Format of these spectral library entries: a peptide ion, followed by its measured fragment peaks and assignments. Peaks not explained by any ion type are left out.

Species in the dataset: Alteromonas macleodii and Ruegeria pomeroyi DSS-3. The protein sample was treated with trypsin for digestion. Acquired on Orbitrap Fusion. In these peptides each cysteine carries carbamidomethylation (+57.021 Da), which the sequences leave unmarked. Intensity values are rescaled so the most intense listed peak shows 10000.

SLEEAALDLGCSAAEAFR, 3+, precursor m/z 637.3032
1) 157.133[4473] internal-AL-CO
2) 158.092[665] y1-NH3+
3) 159.076[1156] internal-SA
4) 171.112[2042] internal-LG
5) 173.128[10000] a2+
6) 175.119[6421] y1+
7) 183.112[1003] b2-H2O+
8) 185.128[5303] internal-AL
9) 201.088[2074] internal-EA
10) 201.123[7192] b2+
11) 215.139[1025] internal-LE-CO
12) 229.118[2220] internal-LD
13) 243.133[1262] internal-LE
14) 256.165[2847] internal-AAL
15) 259.092[1655] internal-EE
16) 272.124[1433] internal-EAA
17) 300.153[2006] internal-ALD
18) 305.160[1044] y2-NH3+
19) 312.118[1656] internal-EEA-H2O
20) 322.187[1753] y2+
21) 330.131[1892] internal-EEA
22) 330.165[1571] b3+
23) 371.192[1181] internal-AALD
24) 393.224[4551] y3+
25) 512.235[1440] b5-H2O+
26) 522.264[3105] y4+
27) 583.276[2849] b6-H2O+
28) 593.304[8887] y5+
29) 601.283[2507] b6+
30) 664.339[6143] y6+
31) 751.370[9473] y7+
32) 829.393[1971] b8+
33) 911.404[3599] y8+
34) 968.421[7168] y9+
35) 1196.529[1439] y11+
Match probability: 0.99

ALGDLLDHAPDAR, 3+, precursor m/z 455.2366
1) 157.133[6265] a2+
2) 158.092[417] y1-NH3+
3) 173.056[356] internal-GD
4) 175.119[1224] y1+
5) 181.108[236] internal-HA-CO
6) 185.128[1360] b2+
7) 199.180[1453] internal-LL-CO
8) 209.103[779] internal-HA
9) 225.098[316] internal-DH-CO
10) 227.175[412] internal-LL
11) 229.129[311] y2-NH3+
12) 242.150[526] b3+
13) 246.156[10000] y2+
14) 253.093[767] internal-DH
15) 286.139[2051] internal-LGD
16) 324.130[567] internal-DHA
17) 333.669[862] y6++
18) 342.202[237] internal-DLL
19) 366.177[318] internal-LDH
20) 391.182[473] y7++
21) 421.183[423] internal-DHAP
22) 437.214[235] internal-LDHA
23) 441.212[307] y4-NH3+
24) 447.726[451] y8++
25) 458.238[2218] y4+
26) 504.267[526] y9++
27) 529.272[2144] y5+
28) 561.779[237] y10++
29) 590.291[1432] y11++
30) 666.331[2610] y6+
31) 781.359[2091] y7+
32) 894.443[710] y8+
Match probability: 0.99

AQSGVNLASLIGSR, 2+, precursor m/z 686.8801
1) 172.108[472] a2+
2) 175.119[2262] y1+
3) 183.076[3201] b2-NH3+
4) 200.102[5215] b2+
5) 226.118[441] internal-SGV-H2O
6) 244.129[1735] internal-SGV
7) 287.135[981] b3+
8) 299.170[504] internal-NLA
9) 319.172[2776] y3+
10) 326.145[492] b4-H2O+
11) 327.129[444] b4-NH3+
12) 344.155[446] b4+
13) 358.173[473] internal-SGVN
14) 415.229[844] y4-NH3+
15) 426.194[1868] b5-NH3+
16) 432.256[1562] y4+
17) 540.238[461] b6-NH3+
18) 545.340[999] y5+
19) 632.372[3857] y6+
20) 642.356[471] y13-H2O++
21) 703.408[7046] y7+
22) 816.492[2954] y8+
23) 913.510[626] y9-NH3+
24) 930.535[8486] y9+
25) 1029.603[1304] y10+
26) 1086.625[3521] y11+
27) 1156.637[578] y12-NH3+
28) 1173.656[10000] y12+
Match probability: 0.99